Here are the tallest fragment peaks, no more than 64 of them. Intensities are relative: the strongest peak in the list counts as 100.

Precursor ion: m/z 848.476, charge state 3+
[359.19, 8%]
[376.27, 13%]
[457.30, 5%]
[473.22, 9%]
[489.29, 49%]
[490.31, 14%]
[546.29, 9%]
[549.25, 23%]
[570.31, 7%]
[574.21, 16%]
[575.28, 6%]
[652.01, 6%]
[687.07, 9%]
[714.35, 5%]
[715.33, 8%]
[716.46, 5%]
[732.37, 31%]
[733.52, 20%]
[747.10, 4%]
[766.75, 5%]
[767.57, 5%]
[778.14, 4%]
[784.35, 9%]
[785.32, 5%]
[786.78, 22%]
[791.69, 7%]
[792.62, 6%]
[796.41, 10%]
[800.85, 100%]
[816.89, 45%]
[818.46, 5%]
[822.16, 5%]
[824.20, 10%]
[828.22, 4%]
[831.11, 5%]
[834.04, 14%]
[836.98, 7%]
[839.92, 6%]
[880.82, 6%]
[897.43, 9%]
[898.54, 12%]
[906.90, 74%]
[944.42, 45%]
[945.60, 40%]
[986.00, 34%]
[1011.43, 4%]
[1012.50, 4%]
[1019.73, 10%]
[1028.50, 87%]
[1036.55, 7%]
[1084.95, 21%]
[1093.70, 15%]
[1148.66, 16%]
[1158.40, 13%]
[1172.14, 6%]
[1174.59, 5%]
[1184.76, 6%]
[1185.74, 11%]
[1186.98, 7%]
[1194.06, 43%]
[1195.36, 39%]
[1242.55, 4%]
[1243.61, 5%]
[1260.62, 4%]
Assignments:
  376.27 y1
  489.29 y2
  732.37 y4
  944.42 y6
  687.07 y8(2+)
  824.20 y10(2+)
  986.00 y13(2+)
  1036.55 y14(2+)
  473.22 b2
  574.21 b3
  784.35 b5
  897.43 b6
  1011.43 b7
  1242.55 b9
  800.85 b10(2+)
  906.90 b12(2+)
  1028.50 b14(2+)
  714.35 y4-H2O
  715.33 y4-NH3
  839.92 b11-H2O(2+)
  546.29 a3
  490.31 y2 M+1
  575.28 b3 M+1
  716.46 y4-NH3 M+1
  785.32 b5 M+1
Leading candidate: [TMT6plex]-ENTPLLNC[Carbamidomethyl]AK[TMT6plex]PDQDIK[TMT6plex], probability 99%
Modified residues: a TMT 6/10/11-plex tag on the N-terminus, carbamidomethylation on C8, a TMT 6/10/11-plex tag on K10 and a TMT 6/10/11-plex tag on K16
Explained intensity: 54%
Bonds covered: 11 of 15
From protein: Ephrin-B2 (EFNB2, P52799)

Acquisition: Source species: Homo sapiens. Sample conditions: material: cells (streptavidin-enriched proximity-labeled proteins); genotype: doxycycline-inducible AT1R-APEX overexpression; extract: biotin-streptavidin enrichment; method: TMT multiplexed labeling, Orbitrap. Proteolytic enzyme: trypsin. The data were collected using CID fragmentation. Fragments were measured at unit resolution, so match them within 0.5 m/z.